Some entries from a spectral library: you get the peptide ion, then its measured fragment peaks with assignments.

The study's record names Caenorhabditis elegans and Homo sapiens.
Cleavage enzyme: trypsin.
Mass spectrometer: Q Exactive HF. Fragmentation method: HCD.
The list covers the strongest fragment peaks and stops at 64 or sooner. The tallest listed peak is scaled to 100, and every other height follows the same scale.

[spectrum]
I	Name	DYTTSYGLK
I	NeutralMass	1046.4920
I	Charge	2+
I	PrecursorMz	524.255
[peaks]
74.061|17 = immonium T
84.045|28
84.081|34 = immonium K-NH3
86.097|100 = immonium L/I
88.040|13 = a1+
100.076|6
101.071|24
102.055|25
110.072|36
112.087|9
115.087|7
120.081|18
127.087|7
128.071|6
128.082|7
129.066|15
129.102|51 = y1-H2O+
130.086|37 = y1-NH3+
131.118|11
136.076|51 = immonium Y
141.102|6
143.118|15
145.097|15
147.113|61 = y1+
152.071|9
155.082|7
157.097|7
169.097|8
171.113|12
173.093|23
173.129|45
175.119|39
185.092|13
185.165|8
187.144|23
197.128|9
200.140|7
201.123|34
213.087|10
215.139|8
225.123|7
226.119|7
233.092|8
235.106|11
237.121|9
240.098|7
242.149|9
251.103|97 = a2+
258.100|9
260.196|16 = y2+
262.140|15
265.118|13
275.125|17
279.098|6 = b2+
317.218|12 = y3+
369.224|8
480.287|9 = y4+
482.307|8
485.248|6
567.315|11 = y5+
613.310|6
668.364|11 = y6+
742.350|7
769.409|20 = y7+
Assignment confidence: 99%

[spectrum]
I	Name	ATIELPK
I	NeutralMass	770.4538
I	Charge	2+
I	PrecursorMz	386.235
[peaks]
60.056|4
69.071|4
70.066|28 = immonium P
72.081|39
74.061|10 = immonium T
84.045|16 = immonium E-H2O
84.081|37 = immonium K-NH3
86.097|100 = immonium L/I
87.056|5
88.040|8
100.076|11
101.072|8
102.055|12 = immonium E
102.092|4
110.072|29
112.087|4
114.056|4
120.081|40
127.087|4
128.082|4
129.066|6
129.102|35 = y1-H2O+
130.087|21 = y1-NH3+
136.076|18
141.102|4
143.118|5
145.097|10 = a2+
147.113|35 = y1+
152.070|4
158.093|4
171.113|5
173.092|6 = b2+
175.119|21
183.113|5
185.129|12
185.165|6
187.145|6
197.130|4
197.165|5
199.181|5
201.123|9
204.135|5
205.080|4
213.123|7
215.140|5
218.150|5
225.160|7
226.155|5 = y2-H2O+
239.115|4
241.117|6
244.166|31 = y2+
258.154|5
260.196|7
267.109|7
272.162|4
322.144|8
355.664|4
357.252|5 = y3+
368.671|4
377.187|4
377.675|18
441.236|7
486.294|4 = y4+
531.350|4
Assignment confidence: 95%

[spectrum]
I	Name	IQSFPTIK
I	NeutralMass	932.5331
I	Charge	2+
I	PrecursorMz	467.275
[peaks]
69.071|3
70.066|15 = immonium P
72.081|13
74.061|3 = immonium T
84.045|6 = immonium Q-NH3
84.081|10 = immonium K-NH3
86.097|100 = immonium L/I
87.056|2
88.040|3
100.076|2
101.071|5 = immonium Q
102.056|5
102.092|7
110.072|8
120.081|14 = immonium F
128.082|2
129.066|2
129.103|12 = y1-H2O+
130.087|9 = y1-NH3+
131.118|17
136.076|7
141.103|2
143.118|2
147.113|13 = y1+
155.081|2
159.113|2
164.083|3
166.086|8
169.133|2
171.113|4 = internal PT-CO
173.129|7
175.119|8
181.095|5 = internal PT-H2O
183.149|4
185.165|3
187.107|2
197.129|2 = internal TI-H2O
199.108|8 = internal PT
201.123|8
207.113|2 = internal SF-CO
208.097|3
211.145|2
214.155|2 = a2+
215.138|3 = internal TI
216.098|2 = internal QS
225.123|6 = b2-NH3+
235.108|2 = internal SF
242.150|7 = b2+
253.130|2
260.197|6 = y2+
294.181|5 = y5-H2O++
312.191|2 = internal PTI
371.229|2
401.727|5 = y7-H2O++
415.197|3
440.288|4 = y4-H2O+
449.288|2
458.298|22 = y4+
459.309|2
528.286|2
605.368|2 = y5+
692.399|10 = y6+
803.431|4 = y7-NH3+
820.460|3 = y7+
Assignment confidence: 99%

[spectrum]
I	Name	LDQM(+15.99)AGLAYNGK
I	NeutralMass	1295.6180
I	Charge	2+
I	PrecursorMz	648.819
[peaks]
101.072|85 = immonium Q
102.056|35
110.072|61
115.087|18
120.081|25
128.070|15
129.066|22
129.103|100 = y1-H2O+
130.087|58 = y1-NH3+
131.081|16
136.076|55 = immonium Y
143.081|16
143.118|19
147.113|96 = y1+
157.060|19
157.097|16
159.077|29
167.081|15
171.076|15
171.113|21
173.092|16
175.119|58
183.113|27
185.093|23
186.124|17 = y2-H2O+
187.071|15
187.108|16 = y2-NH3+
187.144|35
195.075|27
201.123|60 = a2+
202.083|23
204.134|67 = y2+
214.053|16
215.139|19
216.097|18
217.082|25
217.134|33
229.118|43 = b2+
242.150|46 = internal AGL
244.092|29
244.165|24
245.128|28
258.145|32
259.075|19
260.197|17
261.087|16
276.101|16 = internal M(+15.99)AG
278.114|22
283.140|19
288.203|82
301.151|28 = y3-NH3+
302.148|15
318.177|61 = y3+
339.168|23 = b3-H2O+
357.177|39 = b3+
387.132|21
448.217|55
481.242|52 = y4+
525.755|32
552.278|62 = y5+
722.386|65 = y7+
793.419|51 = y8+
876.452|15 = y9-CH4SO+
940.454|16 = y9+
Assignment confidence: 99%